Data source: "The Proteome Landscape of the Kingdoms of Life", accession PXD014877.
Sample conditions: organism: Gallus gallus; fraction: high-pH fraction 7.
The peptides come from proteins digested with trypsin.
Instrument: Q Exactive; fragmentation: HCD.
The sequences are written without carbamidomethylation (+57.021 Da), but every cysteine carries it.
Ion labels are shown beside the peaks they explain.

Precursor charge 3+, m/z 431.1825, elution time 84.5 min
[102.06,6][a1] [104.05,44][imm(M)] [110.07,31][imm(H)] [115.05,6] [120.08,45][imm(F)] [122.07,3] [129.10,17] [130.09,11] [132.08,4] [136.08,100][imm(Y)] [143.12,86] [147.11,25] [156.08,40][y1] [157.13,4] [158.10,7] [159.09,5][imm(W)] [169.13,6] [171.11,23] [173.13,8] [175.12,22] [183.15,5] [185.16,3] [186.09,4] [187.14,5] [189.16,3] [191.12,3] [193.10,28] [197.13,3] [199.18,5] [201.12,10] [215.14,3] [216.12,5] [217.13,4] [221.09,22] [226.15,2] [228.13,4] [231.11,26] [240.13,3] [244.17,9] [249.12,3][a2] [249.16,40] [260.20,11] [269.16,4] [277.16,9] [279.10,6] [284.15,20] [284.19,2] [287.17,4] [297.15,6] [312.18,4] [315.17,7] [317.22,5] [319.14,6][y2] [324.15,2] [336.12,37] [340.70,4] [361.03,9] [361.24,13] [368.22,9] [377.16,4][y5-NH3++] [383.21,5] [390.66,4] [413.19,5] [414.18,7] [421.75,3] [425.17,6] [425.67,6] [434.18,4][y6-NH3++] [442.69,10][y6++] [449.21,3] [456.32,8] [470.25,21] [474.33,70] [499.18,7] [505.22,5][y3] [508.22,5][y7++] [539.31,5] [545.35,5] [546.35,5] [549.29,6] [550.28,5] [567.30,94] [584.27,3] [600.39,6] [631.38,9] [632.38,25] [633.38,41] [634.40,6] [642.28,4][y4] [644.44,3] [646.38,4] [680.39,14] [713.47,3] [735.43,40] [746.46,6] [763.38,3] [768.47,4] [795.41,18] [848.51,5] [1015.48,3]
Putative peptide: EFMNQHWYH (0.75); alternatively anything else (0.25)
Neutral mass: 1290.526 Da